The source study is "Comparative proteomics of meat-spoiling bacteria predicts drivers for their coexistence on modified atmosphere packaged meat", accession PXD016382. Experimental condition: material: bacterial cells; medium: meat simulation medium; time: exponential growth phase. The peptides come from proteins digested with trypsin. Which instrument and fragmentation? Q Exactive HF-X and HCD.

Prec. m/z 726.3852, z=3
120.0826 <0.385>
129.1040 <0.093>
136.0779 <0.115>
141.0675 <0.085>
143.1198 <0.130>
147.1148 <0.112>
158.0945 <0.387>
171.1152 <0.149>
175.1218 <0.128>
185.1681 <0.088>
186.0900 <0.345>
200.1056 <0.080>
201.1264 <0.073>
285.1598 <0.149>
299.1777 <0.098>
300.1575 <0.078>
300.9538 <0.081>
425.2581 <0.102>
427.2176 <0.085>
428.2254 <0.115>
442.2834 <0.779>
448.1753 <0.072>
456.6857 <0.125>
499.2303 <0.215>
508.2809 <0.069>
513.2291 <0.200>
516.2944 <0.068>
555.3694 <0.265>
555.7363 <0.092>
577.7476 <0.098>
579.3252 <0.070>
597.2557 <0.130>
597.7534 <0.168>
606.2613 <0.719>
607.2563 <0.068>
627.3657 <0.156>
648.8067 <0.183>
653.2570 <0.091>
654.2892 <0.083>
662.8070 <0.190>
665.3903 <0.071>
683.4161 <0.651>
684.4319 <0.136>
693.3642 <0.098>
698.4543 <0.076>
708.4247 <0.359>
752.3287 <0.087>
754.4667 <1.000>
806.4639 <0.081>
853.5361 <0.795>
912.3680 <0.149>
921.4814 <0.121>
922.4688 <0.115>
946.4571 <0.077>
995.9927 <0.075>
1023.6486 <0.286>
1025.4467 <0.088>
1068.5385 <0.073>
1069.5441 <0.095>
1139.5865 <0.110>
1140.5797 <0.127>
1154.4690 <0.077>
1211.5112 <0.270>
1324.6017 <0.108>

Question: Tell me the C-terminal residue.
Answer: Residue: arginine (R).

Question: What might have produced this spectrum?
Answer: TPEM(+15.99)HADNLEGIVAQIPGIR - 0.99

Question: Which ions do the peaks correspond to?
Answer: 175.1218: y1, 442.2834: y4, 555.3694: y5, 754.4667: y7, 853.5361: y8, 1023.6486: y10, 912.3680: b8, 456.6857: b8(2+), 1025.4467: b9, 513.2291: b9(2+), 577.7476: b10(2+), 1211.5112: b11, 606.2613: b11(2+), 1324.6017: b12, 662.8070: b12(2+), 158.0945: y1-17, 425.2581: y4-17, 448.1753: b8-17(2+), 597.2557: b11-18(2+), 597.7534: b11-17(2+), 654.2892: b12-17(2+), 171.1152: a2, 300.1575: a3, 200.1056: int(AQ), 299.1777: int(VAQ)

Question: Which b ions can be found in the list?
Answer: b8, b9, b10, b11 and b12.

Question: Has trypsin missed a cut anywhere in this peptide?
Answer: Zero missed sites.

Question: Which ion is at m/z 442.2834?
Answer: The identity of the m/z 442.2834 peak is y4: the last 4 residues (PGIR), charge 1+.

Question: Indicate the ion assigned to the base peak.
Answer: It is y7 at m/z 754.4667: the last 7 residues (AQIPGIR), charge 1+.